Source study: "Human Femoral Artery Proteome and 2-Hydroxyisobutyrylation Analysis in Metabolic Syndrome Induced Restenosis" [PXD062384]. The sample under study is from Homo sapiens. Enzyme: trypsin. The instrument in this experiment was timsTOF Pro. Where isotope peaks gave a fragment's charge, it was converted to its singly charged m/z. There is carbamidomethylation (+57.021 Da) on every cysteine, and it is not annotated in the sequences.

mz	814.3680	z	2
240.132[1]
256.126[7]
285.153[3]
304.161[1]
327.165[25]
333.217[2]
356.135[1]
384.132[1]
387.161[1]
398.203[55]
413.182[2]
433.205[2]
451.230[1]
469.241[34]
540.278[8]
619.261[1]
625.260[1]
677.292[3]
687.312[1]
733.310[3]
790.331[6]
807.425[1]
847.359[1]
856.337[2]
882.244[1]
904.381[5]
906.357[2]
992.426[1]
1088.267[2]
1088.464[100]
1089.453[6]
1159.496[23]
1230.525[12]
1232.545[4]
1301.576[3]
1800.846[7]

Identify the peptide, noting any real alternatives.
[Acetyl]-AAAAAAAPSGGGGGGEEER (prob. 99%)

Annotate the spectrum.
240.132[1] [internal AAP]
256.126[7] [b3]
285.153[3] [internal AAAA]
304.161[1] [y2]
327.165[25] [b4]
333.217[2] [n/a]
356.135[1] [n/a]
384.132[1] [n/a]
387.161[1] [n/a]
398.203[55] [b5]
413.182[2] [n/a]
433.205[2] [y3]
451.230[1] [b6-18]
469.241[34] [b6]
540.278[8] [b7]
619.261[1] [y5]
625.260[1] [n/a]
677.292[3] [n/a]
687.312[1] [n/a]
733.310[3] [y7]
790.331[6] [y8]
807.425[1] [n/a]
847.359[1] [y9]
856.337[2] [n/a]
882.244[1] [n/a]
904.381[5] [y10]
906.357[2] [n/a]
992.426[1] [n/a]
1088.267[2] [n/a]
1088.464[100] [y12]
1089.453[6] [n/a]
1159.496[23] [y13]
1230.525[12] [y14]
1232.545[4] [n/a]
1301.576[3] [y15]
1800.846[7] [n/a]

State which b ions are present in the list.
b3, b4, b5, b6 and b7.

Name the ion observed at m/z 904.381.
The identity of the m/z 904.381 peak is y10: the last 10 residues (GGGGGGEEER), charge 1+.

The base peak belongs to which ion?
m/z 1088.464, ion y12, the last 12 residues (PSGGGGGGEEER), charge 1+.

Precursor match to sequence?
The m/z should be 814.3690 in theory, so the error is -1.2 ppm.